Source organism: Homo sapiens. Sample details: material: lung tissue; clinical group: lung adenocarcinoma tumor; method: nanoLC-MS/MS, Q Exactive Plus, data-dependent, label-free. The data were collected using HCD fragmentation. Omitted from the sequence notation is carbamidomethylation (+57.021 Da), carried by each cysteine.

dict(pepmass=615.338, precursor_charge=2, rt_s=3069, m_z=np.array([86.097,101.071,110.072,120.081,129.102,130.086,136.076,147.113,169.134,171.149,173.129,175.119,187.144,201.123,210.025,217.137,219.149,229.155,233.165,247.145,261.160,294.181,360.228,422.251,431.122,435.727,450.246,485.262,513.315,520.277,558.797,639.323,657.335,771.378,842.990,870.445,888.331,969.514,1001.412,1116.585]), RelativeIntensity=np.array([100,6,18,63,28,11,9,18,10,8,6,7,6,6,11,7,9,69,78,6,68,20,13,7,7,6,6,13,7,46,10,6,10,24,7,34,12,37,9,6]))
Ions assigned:
| m/z | ion |
|---|---|
| 86.097 | immonium L/I |
| 233.165 | a2 |
| 261.160 | b2 |
| 120.081 | immonium F |
| 520.277 | y4 |
| 969.514 | y8 |
| 870.445 | y7 |
| 129.102 | y1-H2O |
| 771.378 | y6 |
| 294.181 | y2 |
| 147.113 | y1 |
| 110.072 | immonium H |
| 360.228 | b3 |
| 485.262 | y8++ |
| 130.086 | y1-NH3 |
| 558.797 | y9++ |
| 657.335 | y5 |
| 219.149 | internal FV-CO |
| 450.246 | internal VVNH |
| 1116.585 | y9 |
| 247.145 | internal FV |
| 639.323 | y5-H2O |
| 435.727 | y7++ |
Possible peptides:
1. LFVVNHPEFK [firm, 99%]
Molecular formula: C60H88N14O14
Intensity explained: 76%
Order taken from the database: P7-E8